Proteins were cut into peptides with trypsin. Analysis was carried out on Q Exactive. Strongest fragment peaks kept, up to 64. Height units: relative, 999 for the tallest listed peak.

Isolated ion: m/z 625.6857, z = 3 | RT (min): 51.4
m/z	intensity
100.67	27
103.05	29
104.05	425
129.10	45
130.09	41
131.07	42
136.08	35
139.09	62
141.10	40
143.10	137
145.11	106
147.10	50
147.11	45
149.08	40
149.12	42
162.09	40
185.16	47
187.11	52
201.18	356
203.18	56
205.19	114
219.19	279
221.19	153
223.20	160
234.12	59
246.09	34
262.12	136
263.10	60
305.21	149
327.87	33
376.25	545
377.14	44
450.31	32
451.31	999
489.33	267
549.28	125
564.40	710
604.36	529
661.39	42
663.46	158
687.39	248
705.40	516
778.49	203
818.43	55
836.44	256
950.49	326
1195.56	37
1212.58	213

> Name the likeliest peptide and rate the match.
[iTRAQ8plex]-ALDTMNFDVIK[iTRAQ8plex]
Conf.: 99%
Could also be: n/a

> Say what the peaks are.
104.05 [imm M] | 234.12 [internal NF-CO] | 262.12 [internal NF] | 263.10 [internal FD] | 305.21 [whole tag] | 376.25 [b1] | 377.14 [internal NFD] | 451.31 [y1] | 489.33 [b2] | 564.40 [y2] | 604.36 [b3] | 663.46 [y3] | 687.39 [b4-H2O] | 705.40 [b4] | 778.49 [y4] | 818.43 [b5-H2O] | 836.44 [b5] | 950.49 [b6] | 1195.56 [b8-NH3] | 1212.58 [b8]

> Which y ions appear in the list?
y1, y2, y3 and y4.